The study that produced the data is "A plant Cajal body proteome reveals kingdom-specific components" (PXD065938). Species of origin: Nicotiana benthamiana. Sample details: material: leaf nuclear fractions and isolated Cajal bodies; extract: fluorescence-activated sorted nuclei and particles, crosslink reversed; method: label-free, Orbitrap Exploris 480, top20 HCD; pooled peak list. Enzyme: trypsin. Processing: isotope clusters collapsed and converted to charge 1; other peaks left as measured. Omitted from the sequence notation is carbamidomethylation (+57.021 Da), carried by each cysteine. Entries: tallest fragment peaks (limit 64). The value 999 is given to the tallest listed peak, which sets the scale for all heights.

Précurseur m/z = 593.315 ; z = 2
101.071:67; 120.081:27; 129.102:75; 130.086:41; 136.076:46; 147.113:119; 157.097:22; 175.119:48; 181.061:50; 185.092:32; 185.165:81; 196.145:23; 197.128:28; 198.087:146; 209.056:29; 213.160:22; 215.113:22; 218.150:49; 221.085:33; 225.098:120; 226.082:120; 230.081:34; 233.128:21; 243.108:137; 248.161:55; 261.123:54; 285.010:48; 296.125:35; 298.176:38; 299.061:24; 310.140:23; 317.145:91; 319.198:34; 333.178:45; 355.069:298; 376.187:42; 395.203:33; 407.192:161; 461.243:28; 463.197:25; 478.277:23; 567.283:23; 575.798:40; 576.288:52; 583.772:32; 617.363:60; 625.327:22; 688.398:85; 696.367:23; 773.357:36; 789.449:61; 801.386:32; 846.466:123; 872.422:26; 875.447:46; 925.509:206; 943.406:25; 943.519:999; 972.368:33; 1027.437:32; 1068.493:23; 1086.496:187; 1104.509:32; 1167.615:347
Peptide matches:
1. QNPGTANALATK, probability 99%
Modifications: none
Formula: C49H84N16O18
Theoretical neutral mass: 1184.6149 Da
Bonds covered: 8 of 11
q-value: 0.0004
Observed mass: 1184.615 Da
Residues whose order the peaks leave open: Q1-N2, N7-L9
Peak assignments: 147.113 (y1); 248.161 (y2); 319.198 (y3); 617.363 (y6); 688.398 (y7); 789.449 (y8); 846.466 (y9); 943.519 (y10); 243.108 (b2); 129.102 (y1-H2O); 130.086 (y1-NH3); 925.509 (y10-H2O); 225.098 (b2-H2O); 226.082 (b2-NH3); 101.071 (a1); 215.113 (a2)